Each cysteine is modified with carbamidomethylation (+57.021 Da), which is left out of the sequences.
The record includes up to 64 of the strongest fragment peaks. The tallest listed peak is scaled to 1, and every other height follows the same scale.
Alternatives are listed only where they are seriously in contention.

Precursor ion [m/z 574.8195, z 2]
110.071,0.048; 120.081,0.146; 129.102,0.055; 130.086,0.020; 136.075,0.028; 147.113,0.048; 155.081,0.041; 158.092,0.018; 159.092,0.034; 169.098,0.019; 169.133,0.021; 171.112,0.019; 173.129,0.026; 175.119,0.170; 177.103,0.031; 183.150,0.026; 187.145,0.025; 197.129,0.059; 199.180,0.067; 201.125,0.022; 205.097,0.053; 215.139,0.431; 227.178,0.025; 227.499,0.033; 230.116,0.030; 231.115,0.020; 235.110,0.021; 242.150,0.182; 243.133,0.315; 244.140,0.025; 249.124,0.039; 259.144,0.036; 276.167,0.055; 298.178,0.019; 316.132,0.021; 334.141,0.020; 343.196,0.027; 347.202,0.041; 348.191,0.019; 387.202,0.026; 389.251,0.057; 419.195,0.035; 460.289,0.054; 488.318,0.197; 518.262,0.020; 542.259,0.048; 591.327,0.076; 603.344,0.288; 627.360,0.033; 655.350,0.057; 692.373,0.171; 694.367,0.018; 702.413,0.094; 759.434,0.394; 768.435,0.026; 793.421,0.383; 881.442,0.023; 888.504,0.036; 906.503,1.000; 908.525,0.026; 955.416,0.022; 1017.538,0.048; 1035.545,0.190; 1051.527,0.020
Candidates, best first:
1. IEFGVDVITR (prob. 0.99)
Cleavages seen: 9 of 9
Source protein: Phosphoribosylaminoimidazole carboxylase (PAICS, F1MN04)
Protein's organism: Bos taurus
Order not fixed by the main ion series: none
Fragment matches: 120.08: immonium F; 158.09: y1-NH3; 175.12: y1; 177.10: int. FG-CO; 205.10: int. FG; 215.14: a2; 243.13: b2; 276.17: y2; 334.14: int. EFG; 343.20: y6-NH3^2; 389.25: y3; 419.20: int. FGVD; 488.32: y4; 603.34: y5; 702.41: y6; 759.43: y7; 906.50: y8; 1017.54: y9-H2O; 1035.55: y9
Probable co-eluting peptide: GAILTTMLATR/2 at m/z 574.33, with 242.15: b3; 347.20: y3; 460.29: y4; 591.33: y5; 692.37: y6; 793.42: y7

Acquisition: Source species: Bos taurus. Protease used: trypsin. Acquisition details: instrument Q Exactive HF, fragmentation HCD.